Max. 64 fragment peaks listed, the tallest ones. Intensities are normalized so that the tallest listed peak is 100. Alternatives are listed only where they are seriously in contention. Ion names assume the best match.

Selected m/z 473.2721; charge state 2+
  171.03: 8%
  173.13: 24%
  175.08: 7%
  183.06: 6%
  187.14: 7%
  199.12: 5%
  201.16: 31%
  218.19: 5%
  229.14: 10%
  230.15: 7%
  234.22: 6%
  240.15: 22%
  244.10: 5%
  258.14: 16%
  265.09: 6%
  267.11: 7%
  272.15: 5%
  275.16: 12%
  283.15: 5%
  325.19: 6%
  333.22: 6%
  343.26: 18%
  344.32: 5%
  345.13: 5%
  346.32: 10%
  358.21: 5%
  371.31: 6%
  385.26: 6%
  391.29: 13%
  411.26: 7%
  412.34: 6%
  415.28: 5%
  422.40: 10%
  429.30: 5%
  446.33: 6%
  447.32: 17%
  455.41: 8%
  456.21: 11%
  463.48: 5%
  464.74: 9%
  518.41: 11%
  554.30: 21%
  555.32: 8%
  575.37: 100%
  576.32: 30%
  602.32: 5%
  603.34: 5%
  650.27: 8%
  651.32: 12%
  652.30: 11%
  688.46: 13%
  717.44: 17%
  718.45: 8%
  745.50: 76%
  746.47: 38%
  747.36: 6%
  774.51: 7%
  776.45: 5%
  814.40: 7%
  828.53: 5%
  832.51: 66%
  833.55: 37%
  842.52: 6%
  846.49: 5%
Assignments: 218.19 [y2 +AK], 275.16 [y3 +G], 346.32 [y4 +A], 447.32 [y5 +T], 518.41 [y6 +A], 575.37 [y7 +G], 688.46 [y8 +I], 745.50 [y9 +G], 832.51 [y10 +S], 201.16 [b2 +LS], 258.14 [b3 +G], 371.31 [b4 +I], 429.30 [y5-H2O], 814.40 [y10-H2O], 240.15 [b3-H2O], 173.13 [a2], 343.26 [a4], 576.32 [y7 13C], 746.47 [y9 13C], 833.55 [y10 13C]
Sequence: LSGIGATAGAK - 99%
Molecular formula: C40H72N12O14
Calculated mass: 944.5291 Da
Precursor neutral mass: 944.530 Da
Order taken from the database: A10-K11

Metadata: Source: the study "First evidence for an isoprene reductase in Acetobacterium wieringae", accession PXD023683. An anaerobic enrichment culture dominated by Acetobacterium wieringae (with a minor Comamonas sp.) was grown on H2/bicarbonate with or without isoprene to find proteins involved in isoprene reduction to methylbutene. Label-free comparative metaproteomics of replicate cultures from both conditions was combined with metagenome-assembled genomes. Experimental condition: organism: enrichment culture (Acetobacterium wieringae and Comamonas sp.); material: cells; medium: H2/bicarbonate minimal medium; treatment: no isoprene; time: 10 days. enzyme=trypsin. Acquisition: HCD on Orbitrap Fusion Lumos. Fragment m/z values are accurate only to about 0.5.